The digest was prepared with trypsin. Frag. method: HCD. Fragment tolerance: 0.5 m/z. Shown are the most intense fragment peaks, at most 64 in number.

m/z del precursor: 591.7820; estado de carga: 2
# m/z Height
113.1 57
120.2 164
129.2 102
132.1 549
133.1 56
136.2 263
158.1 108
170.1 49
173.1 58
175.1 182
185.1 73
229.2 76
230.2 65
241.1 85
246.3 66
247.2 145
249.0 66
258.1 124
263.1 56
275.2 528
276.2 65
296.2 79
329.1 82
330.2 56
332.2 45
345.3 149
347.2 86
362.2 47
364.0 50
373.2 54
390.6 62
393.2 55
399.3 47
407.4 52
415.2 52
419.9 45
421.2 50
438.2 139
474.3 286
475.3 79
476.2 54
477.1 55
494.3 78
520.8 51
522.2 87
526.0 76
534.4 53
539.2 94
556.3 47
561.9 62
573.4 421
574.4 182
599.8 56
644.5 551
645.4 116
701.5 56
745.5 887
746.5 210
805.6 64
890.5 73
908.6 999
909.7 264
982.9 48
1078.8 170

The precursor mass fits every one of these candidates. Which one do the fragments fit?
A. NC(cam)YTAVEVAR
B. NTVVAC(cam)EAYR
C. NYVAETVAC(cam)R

Choose A, NC(cam)YTAVEVAR.

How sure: 99%
Fragment annotation:
mz,ion
175.1,y1
246.3,y2
345.3,y3
474.3,y4
573.4,y5
644.5,y6
745.5,y7
908.6,y8
275.2,b2
438.2,b3
539.2,b4
158.1,y1-NH3
229.2,y2-NH3
890.5,y8-H2O
258.1,b2-NH3
421.2,b3-NH3
522.2,b4-NH3
247.2,a2
136.2,imm Y
475.3,y4 M+1
574.4,y5 M+1
645.4,y6 M+1
746.5,y7 M+1
909.7,y8 M+1